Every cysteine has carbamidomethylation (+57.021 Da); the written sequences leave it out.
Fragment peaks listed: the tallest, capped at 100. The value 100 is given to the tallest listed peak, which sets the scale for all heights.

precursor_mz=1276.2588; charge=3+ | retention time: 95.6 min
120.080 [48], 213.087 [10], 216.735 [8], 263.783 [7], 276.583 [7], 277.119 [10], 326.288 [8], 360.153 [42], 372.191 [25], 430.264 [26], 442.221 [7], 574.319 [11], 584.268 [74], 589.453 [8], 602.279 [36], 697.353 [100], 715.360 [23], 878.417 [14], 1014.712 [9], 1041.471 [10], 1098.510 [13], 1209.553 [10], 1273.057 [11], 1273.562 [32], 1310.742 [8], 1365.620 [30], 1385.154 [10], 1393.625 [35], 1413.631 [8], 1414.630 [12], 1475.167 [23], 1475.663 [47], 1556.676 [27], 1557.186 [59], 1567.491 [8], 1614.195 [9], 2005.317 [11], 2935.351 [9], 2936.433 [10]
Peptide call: (pyro)-QIFETIYYGALEASCDLAKEQGPYETYEGSPVSK
P(correct): 90%
Other candidates: none close
PTMs: cyclisation to pyroglutamate on the N-terminus; Molecular formula: C172H252N38O59S; Calculated monoisotopic mass: 3825.7608 Da; Precursor mass error: -1.6 ppm; Share of listed intensity explained: 75%; Bond coverage: 10 of 33; Neutral mass: 3825.755 Da
Fragment matches: b6-H2O (697.353); b5-H2O (584.268); y28 2+ isotope (1557.186); imm(F) (120.080); y27 2+ isotope (1475.663); b5 (602.279); y26 2+ (1393.625); y23 2+ isotope (1273.562); y28 2+ (1556.676); y4 (430.264); b3 (372.191); b6 (715.360); y27 2+ (1475.167); b7 (878.417); b9 (1098.510); y13 isotope (1414.630); y23 2+ (1273.057); y6 (574.319); y26-NH3 2+ (1385.154); b8 (1041.471); y13 (1413.631)

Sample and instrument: Sample organism: Homo sapiens. The sample was digested using trypsin. Fragment ions were generated by HCD.